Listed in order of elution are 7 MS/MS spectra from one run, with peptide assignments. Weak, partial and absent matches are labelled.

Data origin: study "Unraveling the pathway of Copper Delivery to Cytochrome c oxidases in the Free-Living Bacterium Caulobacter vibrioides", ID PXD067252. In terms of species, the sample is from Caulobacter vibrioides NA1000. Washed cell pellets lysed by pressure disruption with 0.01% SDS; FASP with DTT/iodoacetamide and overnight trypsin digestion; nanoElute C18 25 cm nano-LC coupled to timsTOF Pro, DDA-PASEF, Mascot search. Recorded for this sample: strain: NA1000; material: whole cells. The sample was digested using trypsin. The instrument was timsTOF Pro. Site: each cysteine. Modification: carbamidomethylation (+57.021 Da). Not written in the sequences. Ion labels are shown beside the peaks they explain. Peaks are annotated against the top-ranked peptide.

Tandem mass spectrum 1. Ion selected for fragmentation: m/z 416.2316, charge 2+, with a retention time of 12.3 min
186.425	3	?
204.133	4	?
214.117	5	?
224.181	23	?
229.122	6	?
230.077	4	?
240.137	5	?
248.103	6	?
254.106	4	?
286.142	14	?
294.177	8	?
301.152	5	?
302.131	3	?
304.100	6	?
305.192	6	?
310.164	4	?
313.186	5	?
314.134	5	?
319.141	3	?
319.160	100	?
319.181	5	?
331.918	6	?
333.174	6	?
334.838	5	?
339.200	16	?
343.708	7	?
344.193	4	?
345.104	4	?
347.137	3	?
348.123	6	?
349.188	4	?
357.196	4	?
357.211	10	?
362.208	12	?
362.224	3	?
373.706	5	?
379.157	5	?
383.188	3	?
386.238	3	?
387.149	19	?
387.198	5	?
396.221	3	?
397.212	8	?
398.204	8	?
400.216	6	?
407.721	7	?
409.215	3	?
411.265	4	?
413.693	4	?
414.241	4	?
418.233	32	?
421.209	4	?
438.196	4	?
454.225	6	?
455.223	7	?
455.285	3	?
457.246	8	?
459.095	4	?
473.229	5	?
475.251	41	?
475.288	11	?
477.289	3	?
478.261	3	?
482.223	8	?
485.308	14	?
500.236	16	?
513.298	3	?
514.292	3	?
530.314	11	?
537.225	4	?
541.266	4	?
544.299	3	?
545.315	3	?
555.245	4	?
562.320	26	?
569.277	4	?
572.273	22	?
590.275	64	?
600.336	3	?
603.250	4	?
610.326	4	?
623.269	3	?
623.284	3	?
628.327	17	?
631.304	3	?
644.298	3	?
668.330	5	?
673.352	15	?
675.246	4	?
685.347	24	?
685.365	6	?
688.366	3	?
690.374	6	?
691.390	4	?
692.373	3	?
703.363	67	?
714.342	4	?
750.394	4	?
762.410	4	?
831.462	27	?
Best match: no confident match

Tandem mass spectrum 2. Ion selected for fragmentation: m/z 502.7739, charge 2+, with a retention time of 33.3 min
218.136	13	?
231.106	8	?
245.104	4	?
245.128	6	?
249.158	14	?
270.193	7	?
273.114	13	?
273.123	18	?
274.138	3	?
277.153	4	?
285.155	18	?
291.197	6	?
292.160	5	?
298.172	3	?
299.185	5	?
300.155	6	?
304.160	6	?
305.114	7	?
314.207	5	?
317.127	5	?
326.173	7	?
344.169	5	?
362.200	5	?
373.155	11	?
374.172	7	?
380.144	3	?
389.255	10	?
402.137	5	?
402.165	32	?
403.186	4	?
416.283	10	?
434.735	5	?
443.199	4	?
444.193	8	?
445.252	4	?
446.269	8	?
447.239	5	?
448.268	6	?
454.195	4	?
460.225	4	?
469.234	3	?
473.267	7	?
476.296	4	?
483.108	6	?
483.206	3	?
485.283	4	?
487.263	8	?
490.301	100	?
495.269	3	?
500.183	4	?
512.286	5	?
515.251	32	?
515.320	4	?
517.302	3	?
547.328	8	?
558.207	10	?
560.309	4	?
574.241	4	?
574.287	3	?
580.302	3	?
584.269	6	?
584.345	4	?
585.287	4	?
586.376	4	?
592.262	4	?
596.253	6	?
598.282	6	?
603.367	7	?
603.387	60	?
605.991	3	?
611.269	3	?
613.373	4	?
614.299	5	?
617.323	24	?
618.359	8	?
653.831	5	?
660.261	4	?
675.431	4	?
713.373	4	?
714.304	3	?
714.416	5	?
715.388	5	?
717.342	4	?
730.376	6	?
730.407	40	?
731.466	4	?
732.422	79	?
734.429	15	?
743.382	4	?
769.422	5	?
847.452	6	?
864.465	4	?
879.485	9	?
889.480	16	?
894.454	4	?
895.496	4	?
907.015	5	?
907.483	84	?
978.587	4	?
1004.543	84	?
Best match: unassigned

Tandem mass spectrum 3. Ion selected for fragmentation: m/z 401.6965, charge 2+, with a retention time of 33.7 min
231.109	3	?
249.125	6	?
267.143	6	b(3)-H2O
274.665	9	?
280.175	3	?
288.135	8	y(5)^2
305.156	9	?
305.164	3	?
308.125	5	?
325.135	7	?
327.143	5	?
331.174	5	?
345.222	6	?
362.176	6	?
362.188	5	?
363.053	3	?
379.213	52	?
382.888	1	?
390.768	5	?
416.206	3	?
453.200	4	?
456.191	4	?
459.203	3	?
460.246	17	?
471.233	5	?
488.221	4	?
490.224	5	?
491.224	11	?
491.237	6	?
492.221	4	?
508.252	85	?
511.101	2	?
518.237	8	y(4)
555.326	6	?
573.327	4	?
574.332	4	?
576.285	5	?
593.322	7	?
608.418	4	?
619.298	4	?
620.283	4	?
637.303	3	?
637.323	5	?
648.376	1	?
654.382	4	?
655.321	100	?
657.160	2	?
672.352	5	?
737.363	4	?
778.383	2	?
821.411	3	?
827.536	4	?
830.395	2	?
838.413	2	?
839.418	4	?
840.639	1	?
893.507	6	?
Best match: NIGNCPK
Reliability: very weak

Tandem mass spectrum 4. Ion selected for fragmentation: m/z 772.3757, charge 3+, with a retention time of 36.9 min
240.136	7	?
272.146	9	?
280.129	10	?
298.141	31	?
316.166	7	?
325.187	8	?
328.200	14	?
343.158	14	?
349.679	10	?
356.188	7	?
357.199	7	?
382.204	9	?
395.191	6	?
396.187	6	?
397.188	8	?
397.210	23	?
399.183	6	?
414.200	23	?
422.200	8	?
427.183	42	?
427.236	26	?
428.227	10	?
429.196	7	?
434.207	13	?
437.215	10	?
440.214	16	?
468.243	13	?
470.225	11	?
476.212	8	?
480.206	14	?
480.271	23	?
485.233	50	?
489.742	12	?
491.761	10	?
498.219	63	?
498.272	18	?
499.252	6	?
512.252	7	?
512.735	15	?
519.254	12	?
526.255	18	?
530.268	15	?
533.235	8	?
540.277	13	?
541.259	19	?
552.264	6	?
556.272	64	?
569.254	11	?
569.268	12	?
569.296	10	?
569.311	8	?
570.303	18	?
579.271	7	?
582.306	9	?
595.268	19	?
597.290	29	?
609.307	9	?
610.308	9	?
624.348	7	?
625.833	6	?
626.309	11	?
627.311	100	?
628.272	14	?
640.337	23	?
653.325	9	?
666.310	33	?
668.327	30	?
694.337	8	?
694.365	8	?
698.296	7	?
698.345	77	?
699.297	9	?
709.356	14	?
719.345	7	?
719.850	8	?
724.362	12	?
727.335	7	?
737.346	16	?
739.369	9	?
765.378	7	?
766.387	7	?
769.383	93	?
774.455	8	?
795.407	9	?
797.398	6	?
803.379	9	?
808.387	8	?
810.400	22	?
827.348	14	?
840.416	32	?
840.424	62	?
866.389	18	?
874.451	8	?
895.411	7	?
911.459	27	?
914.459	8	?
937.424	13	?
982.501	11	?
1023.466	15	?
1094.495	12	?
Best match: no reliable match

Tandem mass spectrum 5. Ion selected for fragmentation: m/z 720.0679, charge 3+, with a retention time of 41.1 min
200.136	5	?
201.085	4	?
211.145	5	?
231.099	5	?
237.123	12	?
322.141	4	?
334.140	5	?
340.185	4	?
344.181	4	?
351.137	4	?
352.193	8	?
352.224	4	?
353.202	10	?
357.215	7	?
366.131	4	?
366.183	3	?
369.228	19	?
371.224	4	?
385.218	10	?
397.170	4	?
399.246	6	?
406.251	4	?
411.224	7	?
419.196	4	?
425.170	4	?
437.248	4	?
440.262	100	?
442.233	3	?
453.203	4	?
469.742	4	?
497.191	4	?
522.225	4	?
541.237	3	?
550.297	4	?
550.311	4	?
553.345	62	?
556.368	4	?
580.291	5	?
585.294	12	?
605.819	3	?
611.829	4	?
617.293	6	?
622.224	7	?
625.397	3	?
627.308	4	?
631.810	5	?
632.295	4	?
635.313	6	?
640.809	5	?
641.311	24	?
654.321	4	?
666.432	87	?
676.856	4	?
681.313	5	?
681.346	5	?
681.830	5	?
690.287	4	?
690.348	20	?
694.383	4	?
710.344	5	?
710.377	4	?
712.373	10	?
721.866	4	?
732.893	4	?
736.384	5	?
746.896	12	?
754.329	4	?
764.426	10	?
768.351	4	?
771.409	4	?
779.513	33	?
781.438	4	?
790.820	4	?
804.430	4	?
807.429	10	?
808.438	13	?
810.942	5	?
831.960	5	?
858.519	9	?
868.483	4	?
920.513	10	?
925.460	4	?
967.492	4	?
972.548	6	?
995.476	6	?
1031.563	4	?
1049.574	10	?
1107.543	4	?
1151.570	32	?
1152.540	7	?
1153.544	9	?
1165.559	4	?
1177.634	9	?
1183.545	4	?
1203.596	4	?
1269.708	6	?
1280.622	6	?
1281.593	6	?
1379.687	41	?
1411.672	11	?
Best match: no reliable match
Several fragments fit a peptide of similar m/z: VDAVISHNSIDQVILIAPPR [z=3] - y(3) 369.23, y(4) 440.26, y(5) 553.35, y(6) 666.43, y(7) 779.51, b(11) 1151.57

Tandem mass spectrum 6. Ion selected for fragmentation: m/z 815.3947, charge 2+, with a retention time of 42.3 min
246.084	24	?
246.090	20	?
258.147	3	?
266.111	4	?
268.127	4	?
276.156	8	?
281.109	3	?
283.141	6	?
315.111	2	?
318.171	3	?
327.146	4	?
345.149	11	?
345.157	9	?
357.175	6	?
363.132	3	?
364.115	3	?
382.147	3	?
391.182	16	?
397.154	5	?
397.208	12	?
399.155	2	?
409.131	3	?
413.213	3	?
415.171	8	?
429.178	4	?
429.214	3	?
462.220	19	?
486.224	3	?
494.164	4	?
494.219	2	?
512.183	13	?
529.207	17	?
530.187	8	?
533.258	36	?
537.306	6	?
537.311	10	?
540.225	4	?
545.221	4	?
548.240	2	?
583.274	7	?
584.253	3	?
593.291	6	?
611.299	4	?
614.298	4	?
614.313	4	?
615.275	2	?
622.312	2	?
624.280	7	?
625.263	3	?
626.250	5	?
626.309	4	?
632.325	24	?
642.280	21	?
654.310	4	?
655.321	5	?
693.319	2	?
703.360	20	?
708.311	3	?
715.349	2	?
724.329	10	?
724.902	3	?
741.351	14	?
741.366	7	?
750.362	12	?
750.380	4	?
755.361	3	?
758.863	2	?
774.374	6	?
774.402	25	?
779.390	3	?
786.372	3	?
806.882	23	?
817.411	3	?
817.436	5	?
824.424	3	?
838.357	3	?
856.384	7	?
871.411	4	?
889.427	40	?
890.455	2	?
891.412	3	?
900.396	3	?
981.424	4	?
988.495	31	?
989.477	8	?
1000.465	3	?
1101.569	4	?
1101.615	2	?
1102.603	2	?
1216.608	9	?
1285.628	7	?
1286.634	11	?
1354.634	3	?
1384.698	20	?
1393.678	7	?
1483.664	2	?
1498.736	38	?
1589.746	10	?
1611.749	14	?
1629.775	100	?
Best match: unknown

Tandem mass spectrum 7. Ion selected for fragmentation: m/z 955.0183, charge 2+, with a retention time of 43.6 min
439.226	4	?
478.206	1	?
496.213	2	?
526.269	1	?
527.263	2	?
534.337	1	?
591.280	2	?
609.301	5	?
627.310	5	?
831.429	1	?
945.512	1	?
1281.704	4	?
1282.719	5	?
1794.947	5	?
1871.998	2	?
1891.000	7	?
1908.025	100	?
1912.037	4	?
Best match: unidentified